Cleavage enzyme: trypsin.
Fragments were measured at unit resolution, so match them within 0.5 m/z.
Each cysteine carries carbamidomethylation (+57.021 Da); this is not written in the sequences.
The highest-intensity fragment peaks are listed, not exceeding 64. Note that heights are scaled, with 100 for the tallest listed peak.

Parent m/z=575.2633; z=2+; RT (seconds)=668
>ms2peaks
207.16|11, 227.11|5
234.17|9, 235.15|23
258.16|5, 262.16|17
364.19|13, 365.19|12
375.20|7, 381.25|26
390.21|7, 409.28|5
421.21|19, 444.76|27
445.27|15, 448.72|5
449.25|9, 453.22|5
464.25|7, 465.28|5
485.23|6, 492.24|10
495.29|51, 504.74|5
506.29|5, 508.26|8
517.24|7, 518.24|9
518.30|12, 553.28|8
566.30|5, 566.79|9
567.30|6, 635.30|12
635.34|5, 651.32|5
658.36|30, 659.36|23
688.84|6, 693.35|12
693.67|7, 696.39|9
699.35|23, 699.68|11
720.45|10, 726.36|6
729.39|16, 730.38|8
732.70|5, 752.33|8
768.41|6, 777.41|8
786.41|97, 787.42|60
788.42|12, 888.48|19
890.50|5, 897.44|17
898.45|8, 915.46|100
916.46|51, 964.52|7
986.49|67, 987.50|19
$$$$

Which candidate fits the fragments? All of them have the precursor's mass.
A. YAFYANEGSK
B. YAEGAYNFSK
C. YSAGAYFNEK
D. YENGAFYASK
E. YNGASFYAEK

B

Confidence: 99%
Identified fragments: 915.46: y8, 786.41: y7, 986.49: y9, 787.42: y7 isotope, 495.29: y4, 658.36: y5, 381.25: y3, 235.15: b2, 421.21: b4, 987.50: y9 isotope, 897.44: y8-H2O, 729.39: y6, 364.19: b3, 207.16: a2, 492.24: b5, 234.17: y2, 730.38: y6 isotope, 752.33: b7-NH3, 464.25: a5, 768.41: y7-H2O, 566.30: precursor-H2O++